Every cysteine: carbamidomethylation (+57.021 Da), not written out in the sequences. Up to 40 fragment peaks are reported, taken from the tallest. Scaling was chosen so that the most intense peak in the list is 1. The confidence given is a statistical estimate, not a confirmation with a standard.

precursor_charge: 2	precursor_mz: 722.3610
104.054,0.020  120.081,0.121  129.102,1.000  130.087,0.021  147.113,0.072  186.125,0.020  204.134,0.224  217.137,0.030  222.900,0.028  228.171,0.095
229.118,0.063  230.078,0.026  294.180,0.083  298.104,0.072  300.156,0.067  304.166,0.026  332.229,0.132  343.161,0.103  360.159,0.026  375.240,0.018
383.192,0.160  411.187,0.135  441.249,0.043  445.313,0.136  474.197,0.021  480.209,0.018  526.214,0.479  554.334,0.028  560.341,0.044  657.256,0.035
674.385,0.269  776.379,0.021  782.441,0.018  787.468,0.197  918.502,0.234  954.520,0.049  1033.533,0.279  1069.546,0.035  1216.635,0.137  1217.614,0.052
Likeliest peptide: [-17.0265]-QDALDMINDLKGK
Confidence: secure, 99%
Alternative assignments: n/a
PTMs: cyclisation to pyroglutamate on the N-terminus | Chemical formula: C61H102N16O22S | Calculated mass: 1442.7075 Da | Precursor mass error: -0.1 ppm | Explained intensity: 82% | Cleavages seen: 10 of 12 | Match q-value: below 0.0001 | Source protein: CoA-binding protein (NVIE_003120, A0A060HMT2) | Location: 160-172
Assigned peaks:
104.054	imm. M
129.102	y(1)-H2O
130.087	y(1)-NH3
147.113	y(1)
186.125	y(2)-H2O
204.134	y(2)
229.118	int. LD
230.078	int. ND
298.104	b(3)
300.156	int. DAL
332.229	y(3)
343.161	int. IND
360.159	int. LDM
383.192	a(4)
411.187	b(4)
445.313	y(4)
526.214	b(5)
560.341	y(5)
657.256	b(6)
674.385	y(6)
787.468	y(7)
918.502	y(8)
1033.533	y(9)

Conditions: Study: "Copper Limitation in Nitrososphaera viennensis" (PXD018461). Source species: Nitrososphaera viennensis EN76. The study examines how the soil ammonia-oxidizing archaeon Nitrososphaera viennensis responds to copper limitation induced by the chelator TETA. Transcriptomics compared copper-limited and copper-replete cultures. Proteomics covered only two copper-limited cultures harvested on day 13, with no control proteomes. Conditions of this sample: strain: EN76; material: cells; treatment: copper limitation (TETA chelator); time: 13 days; extract: TRIzol protein extract. The protein sample was treated with trypsin for digestion. The peptides were measured on Q Exactive Plus. Fragments with a clear isotope pattern were recalculated as singly charged ions.